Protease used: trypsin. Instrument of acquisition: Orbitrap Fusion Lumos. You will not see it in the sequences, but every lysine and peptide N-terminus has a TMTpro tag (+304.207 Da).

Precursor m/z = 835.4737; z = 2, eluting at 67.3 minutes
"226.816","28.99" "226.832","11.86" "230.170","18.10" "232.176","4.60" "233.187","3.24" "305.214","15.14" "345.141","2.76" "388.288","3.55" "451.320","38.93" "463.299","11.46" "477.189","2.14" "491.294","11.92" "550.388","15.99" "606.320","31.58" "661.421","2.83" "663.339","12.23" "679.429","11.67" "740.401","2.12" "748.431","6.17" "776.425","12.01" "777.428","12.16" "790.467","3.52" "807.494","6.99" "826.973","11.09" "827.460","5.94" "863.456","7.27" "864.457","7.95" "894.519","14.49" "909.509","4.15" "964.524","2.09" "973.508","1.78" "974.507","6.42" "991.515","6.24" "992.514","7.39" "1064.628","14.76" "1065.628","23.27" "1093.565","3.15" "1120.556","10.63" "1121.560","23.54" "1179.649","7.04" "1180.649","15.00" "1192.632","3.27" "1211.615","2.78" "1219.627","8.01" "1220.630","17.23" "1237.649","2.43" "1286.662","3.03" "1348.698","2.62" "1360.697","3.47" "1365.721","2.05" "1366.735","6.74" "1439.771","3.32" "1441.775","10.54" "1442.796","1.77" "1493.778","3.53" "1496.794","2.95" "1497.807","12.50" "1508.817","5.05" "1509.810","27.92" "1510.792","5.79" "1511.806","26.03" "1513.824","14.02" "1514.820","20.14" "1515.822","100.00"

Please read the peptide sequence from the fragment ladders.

The precursor appears at m/z 835.4737 with charge 2+; its neutral mass is 1668.933 Da.

From the C-terminus, the y series, with water plus one proton (19.018) as its origin:
y1 451.320: +432.302 = K(+304.21)
y2 550.388: +99.068 = V
y3 679.429: +129.041 = E
y4 807.494: +128.065 = Q
y5 894.519: +87.025 = S
y7 1064.628: +170.109 = a mass that would fit A + V, or G + L/I
y8 1179.649: +115.021 = D
Last y ion to whole peptide (MH+): 490.29 = W with the terminal +304.21

The b-ion series, read from the N-terminus, with a start of 1.007 (one proton):
b1 491.294: +490.287 = W with the terminal +304.21
b2 606.320: +115.026 = D
b3 663.339: +57.019 = G
b4 776.425: +113.086 = L/I
b5 863.456: +87.031 = S
b6 991.515: +128.059 = Q
b7 1120.556: +129.041 = E
b8 1219.627: +99.071 = V
Mass difference, last b ion to MH+ minus H2O: 432.30 = K(+304.21)

Match: WDGLSQEVK, calculated mass 1668.933 Da. The ladders do not distinguish L from I.

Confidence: very high
Marked peaks: cleaved tag 305.214 | int. SQE 345.141 | y1+ 451.320 | a1+ 463.299 | b1+ 491.294 | y2+ 550.388 | b2+ 606.320 | y3-H2O+ 661.421 | b3+ 663.339 | y3+ 679.429 | a4+ 748.431 | b4+ 776.425 | b4+ isotope 777.428 | y4-NH3+ 790.467 | y4+ 807.494 | b5+ 863.456 | b5+ isotope 864.457 | y5+ 894.519 | b6-H2O+ 973.508 | b6+ 991.515 | b6+ isotope 992.514 | y7+ 1064.628 | b7+ 1120.556 | y8+ 1179.649 | b8+ 1219.627